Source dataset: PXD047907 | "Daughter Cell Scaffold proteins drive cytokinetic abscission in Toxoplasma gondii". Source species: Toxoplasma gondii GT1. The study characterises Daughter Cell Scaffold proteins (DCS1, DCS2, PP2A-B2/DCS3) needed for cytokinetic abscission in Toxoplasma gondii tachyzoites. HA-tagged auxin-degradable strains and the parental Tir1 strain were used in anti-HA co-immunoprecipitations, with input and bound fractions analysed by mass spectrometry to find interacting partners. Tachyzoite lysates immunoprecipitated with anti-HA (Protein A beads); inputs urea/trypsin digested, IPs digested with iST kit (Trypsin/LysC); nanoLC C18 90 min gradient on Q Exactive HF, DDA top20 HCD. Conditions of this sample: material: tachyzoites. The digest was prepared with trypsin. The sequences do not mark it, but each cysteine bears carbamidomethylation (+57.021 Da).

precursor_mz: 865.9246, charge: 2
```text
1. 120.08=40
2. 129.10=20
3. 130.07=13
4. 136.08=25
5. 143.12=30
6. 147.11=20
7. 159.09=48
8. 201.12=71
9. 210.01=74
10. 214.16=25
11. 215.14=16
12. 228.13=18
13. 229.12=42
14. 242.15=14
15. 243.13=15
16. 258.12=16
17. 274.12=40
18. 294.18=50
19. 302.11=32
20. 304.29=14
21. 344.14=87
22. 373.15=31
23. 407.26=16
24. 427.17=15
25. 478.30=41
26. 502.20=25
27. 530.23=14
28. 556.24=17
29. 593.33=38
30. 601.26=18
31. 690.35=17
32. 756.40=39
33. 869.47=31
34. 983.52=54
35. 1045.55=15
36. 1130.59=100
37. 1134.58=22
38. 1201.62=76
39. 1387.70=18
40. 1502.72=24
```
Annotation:
147.11: y1
294.18: y2
407.26: y3
478.30: y4
593.33: y5
756.40: y6
869.47: y7
983.52: y8
1130.59: y9
1201.62: y10
1387.70: y11
1502.72: y12
229.12: b2
344.14: b3
530.23: b4
601.26: b5
129.10: y1-H2O
201.12: a2
228.13: internal NL
258.12: internal WA
274.12: internal DW-CO
302.11: internal DW
373.15: internal DWA
120.08: imm(F)
136.08: imm(Y)
159.09: imm(W)
Proposed peptide: VEDWAFNLYDAIFK
Estimated probability: 99%
Modifications: none
Molecular formula: C84H115N17O23
Calculated monoisotopic mass: 1729.8352 Da
Backbone bonds with an ion: 12 of 13
Precursor neutral mass: 1729.835 Da
Order not shown by the fragments: V1-E2